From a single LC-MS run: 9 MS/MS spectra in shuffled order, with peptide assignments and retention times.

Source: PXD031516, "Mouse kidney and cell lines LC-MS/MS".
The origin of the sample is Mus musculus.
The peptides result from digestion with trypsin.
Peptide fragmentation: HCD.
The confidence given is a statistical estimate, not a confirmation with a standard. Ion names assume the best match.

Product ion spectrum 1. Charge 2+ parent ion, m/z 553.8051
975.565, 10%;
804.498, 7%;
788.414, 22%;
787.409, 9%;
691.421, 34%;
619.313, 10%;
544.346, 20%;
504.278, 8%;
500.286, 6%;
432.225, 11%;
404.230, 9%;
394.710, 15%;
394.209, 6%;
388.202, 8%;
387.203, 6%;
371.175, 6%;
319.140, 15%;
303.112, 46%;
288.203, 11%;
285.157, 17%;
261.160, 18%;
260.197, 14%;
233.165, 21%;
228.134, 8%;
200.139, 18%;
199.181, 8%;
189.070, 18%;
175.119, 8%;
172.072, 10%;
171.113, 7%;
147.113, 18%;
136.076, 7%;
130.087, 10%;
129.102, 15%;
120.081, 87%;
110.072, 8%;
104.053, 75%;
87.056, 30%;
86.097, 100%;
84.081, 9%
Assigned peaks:
84.081  K-NH3 immonium
86.097  L/I immonium
87.056  N immonium
104.053  M immonium
120.081  F immonium
129.102  y1-H2O
130.087  y1-NH3
147.113  y1
172.072  internal GN
189.070  b2
200.139  internal NI-CO
228.134  internal NI
233.165  internal IF-CO
260.197  y2
261.160  internal IF
285.157  internal GNI
303.112  b3
319.140  internal FGN
432.225  internal GNIF
544.346  y5
691.421  y6
804.498  y7
975.565  y9
Leading candidate: MGNIFGNLLK [99%]
RT: 105.6 min

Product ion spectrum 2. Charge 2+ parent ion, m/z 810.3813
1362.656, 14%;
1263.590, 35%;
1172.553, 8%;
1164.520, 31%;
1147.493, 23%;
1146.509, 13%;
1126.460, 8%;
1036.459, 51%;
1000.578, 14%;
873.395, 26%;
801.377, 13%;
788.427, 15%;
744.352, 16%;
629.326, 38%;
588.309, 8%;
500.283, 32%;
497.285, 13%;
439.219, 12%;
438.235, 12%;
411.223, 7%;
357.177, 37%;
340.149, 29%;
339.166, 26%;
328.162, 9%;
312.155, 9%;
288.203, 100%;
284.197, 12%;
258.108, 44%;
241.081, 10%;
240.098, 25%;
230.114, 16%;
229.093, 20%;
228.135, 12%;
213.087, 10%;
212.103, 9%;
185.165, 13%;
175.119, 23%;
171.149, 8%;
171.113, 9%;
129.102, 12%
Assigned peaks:
175.119  y1
213.087  internal PD
228.135  internal VQ
230.114  a2
240.098  b2-H2O
241.081  b2-NH3
258.108  b2
288.203  y2
339.166  b3-H2O
340.149  b3-NH3
357.177  b3
438.235  b4-H2O
439.219  b4-NH3
500.283  y4
629.326  y5
744.352  y6
801.377  prec-H2O++
873.395  y7
1036.459  y8
1146.509  y9-H2O
1147.493  y9-NH3
1164.520  y9
1263.590  y10
1362.656  y11
Leading candidate: QEVVQYEDEPDLR [99%]
RT: 69.1 min

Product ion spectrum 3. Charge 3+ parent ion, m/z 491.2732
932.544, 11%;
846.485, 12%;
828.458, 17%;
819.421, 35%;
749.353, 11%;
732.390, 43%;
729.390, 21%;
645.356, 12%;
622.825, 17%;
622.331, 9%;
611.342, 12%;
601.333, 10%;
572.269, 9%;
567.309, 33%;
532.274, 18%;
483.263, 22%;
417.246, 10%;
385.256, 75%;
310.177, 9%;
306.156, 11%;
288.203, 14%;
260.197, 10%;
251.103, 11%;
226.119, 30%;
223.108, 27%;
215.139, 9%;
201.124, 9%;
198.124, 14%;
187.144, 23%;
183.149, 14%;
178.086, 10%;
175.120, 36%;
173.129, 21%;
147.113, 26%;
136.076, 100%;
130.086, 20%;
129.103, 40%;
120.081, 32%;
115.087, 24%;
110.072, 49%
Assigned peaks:
110.072  H immonium
175.120  y1
183.149  a2
288.203  y2
306.156  internal PAH
385.256  y3
483.263  y8++
567.309  y10++
601.333  y5
622.331  y11-H2O++
622.825  y11-NH3++
729.390  y6
828.458  y7
Leading candidate: LPQPAHVQTDPLR [99%]
RT: 54.4 min

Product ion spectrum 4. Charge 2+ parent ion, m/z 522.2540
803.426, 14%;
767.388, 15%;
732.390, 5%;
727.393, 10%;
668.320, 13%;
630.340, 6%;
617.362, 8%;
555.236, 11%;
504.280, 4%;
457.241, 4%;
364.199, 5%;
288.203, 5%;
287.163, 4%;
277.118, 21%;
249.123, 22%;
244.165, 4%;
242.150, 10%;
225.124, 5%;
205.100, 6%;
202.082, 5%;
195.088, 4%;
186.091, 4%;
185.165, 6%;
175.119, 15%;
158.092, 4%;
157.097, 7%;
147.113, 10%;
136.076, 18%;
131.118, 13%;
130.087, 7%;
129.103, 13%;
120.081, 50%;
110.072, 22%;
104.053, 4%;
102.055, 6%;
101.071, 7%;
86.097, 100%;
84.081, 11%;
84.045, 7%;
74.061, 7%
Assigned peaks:
84.045  E-H2O immonium
86.097  L/I immonium
102.055  E immonium
120.081  F immonium
136.076  Y immonium
158.092  y1-NH3
175.119  y1
249.123  a2
277.118  b2
555.236  y4
668.320  y5
767.388  y6
Leading candidate: FEVLYC[+57.0215]GR [99%]
Probable second peptide in the scan: LQADLSELR, 2+, precursor 522.79. Ions: b2 242.150, y2 288.203, y4 504.280, y5 617.362, y6 732.390, y7 803.426
RT: 68.5 min

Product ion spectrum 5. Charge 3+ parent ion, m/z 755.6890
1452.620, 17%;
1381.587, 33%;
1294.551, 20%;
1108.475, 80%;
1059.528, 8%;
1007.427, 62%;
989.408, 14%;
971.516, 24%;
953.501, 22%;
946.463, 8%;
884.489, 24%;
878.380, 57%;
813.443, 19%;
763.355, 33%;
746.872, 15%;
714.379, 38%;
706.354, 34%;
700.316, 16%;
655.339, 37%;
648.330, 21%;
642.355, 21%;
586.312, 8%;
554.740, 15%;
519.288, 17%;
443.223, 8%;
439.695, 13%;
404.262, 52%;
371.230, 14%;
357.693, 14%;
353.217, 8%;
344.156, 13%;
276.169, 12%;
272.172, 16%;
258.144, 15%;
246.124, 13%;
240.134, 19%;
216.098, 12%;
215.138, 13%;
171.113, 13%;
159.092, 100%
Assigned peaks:
159.092  W immonium
171.113  internal VA
216.098  internal SQ
240.134  b2-H2O
258.144  b2
344.156  internal SQQ
353.217  b3-H2O
357.693  b6++
371.230  b3
404.262  y3
439.695  y7++
443.223  internal SQQV
519.288  y4
554.740  y9++
586.312  b5
648.330  y5
714.379  b6
763.355  y6
813.443  b7
878.380  y7
884.489  b8
953.501  b9-H2O
971.516  b9
989.408  y8-H2O
1007.427  y8
1108.475  y9
1294.551  y10
1381.587  y11
1452.620  y12
Leading candidate: KEISQQVASWTEDDEDTRK [90%]
RT: 52.5 min

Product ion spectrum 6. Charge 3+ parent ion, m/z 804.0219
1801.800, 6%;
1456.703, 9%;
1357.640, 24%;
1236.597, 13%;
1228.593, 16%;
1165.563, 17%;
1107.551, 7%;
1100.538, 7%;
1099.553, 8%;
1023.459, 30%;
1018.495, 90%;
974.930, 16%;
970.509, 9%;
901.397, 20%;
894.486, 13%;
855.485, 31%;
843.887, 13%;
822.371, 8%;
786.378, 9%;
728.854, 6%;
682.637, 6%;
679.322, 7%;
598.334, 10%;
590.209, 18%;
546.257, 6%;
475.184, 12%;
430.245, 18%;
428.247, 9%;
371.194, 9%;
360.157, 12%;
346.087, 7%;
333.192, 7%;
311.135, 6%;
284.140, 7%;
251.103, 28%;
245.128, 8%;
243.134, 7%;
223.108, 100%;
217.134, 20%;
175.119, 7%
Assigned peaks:
217.134  internal PF-CO
223.108  a2
245.128  internal PF
251.103  b2
284.140  internal PW
333.192  y2
346.087  internal DDD
360.157  internal PFD
428.247  y7++
430.245  y3
475.184  internal PFDD
590.209  internal PFDDD
598.334  y5
679.322  y11++
682.637  y17+++
728.854  y12++
786.378  y13++
843.887  y14++
855.485  y7
901.397  y15++
970.509  y8
974.930  y16++
1023.459  y17++
1099.553  y9
1228.593  y10
1357.640  y11
1456.703  y12
1801.800  y15
Leading candidate: SYNPFDDDVEEEDTRPAPWK [99%]
RT: 92.1 min

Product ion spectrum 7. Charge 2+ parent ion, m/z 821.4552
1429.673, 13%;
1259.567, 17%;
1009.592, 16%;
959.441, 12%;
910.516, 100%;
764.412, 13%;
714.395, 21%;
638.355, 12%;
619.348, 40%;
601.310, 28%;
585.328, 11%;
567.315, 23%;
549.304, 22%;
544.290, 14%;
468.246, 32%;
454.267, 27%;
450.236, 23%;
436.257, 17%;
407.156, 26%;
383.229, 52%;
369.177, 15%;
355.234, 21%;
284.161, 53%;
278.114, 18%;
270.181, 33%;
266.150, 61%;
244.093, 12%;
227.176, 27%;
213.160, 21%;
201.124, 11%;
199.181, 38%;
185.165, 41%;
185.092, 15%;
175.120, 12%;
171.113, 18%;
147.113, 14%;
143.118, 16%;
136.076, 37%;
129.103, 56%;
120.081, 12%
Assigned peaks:
129.103  y1-H2O
136.076  Y immonium
147.113  y1
199.181  a2
227.176  b2
270.181  internal VLG
407.156  internal YNE
544.290  y4
601.310  y5
714.395  y6
910.516  y8
1009.592  y9
Leading candidate: LLYNEVPVLGPYHK [99%]
RT: 90.3 min

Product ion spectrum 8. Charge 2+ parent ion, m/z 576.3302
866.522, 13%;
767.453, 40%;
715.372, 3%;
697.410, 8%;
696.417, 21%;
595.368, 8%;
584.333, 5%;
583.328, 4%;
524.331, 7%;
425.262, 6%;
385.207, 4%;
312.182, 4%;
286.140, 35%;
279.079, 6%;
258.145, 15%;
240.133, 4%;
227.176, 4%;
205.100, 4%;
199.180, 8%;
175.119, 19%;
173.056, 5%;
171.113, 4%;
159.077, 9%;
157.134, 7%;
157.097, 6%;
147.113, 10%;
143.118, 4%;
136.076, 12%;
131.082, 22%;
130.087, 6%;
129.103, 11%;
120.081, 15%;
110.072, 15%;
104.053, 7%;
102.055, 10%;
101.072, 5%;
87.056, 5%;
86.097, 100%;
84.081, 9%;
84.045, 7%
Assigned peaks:
86.097  L/I immonium
110.072  H immonium
143.118  internal GL-CO
171.113  internal GL
173.056  b2
175.119  y1
258.145  a3
286.140  b3
312.182  y2
385.207  b4
425.262  y3
524.331  y4
595.368  y5
696.417  y6
767.453  y7
866.522  y8
Leading candidate: DGLVATAVLHR [99%]
RT: 67.6 min

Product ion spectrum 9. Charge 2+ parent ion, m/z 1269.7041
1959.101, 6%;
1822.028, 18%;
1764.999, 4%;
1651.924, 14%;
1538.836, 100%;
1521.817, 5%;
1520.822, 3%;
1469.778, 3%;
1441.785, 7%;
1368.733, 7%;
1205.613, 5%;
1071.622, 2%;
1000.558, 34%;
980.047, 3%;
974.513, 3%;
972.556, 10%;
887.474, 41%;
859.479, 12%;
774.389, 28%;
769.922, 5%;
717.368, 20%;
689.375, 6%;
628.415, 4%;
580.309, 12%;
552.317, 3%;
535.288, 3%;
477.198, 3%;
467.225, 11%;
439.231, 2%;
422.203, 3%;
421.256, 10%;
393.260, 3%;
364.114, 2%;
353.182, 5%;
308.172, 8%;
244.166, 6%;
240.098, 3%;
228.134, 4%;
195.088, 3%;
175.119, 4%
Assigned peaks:
175.119  y1
195.088  internal HG
228.134  internal LN
240.098  b2
308.172  internal IHG
353.182  b3
421.256  internal IHGL
439.231  a4
467.225  b4
552.317  a5
580.309  b5
628.415  y5
689.375  a6
717.368  b6
769.922  y13++
774.389  b7
859.479  a8
887.474  b8
972.556  y8
980.047  y17++
1000.558  b9
1071.622  y9
1441.785  y12
1520.822  y13-H2O
1521.817  y13-NH3
1538.836  y13
1651.924  y14
1764.999  y15
1822.028  y16
1959.101  y17
Leading candidate: [-17.0265]-QQLNIHGLLPPC[+57.0215]IVSQELQVLR [99%]
RT: 129.7 min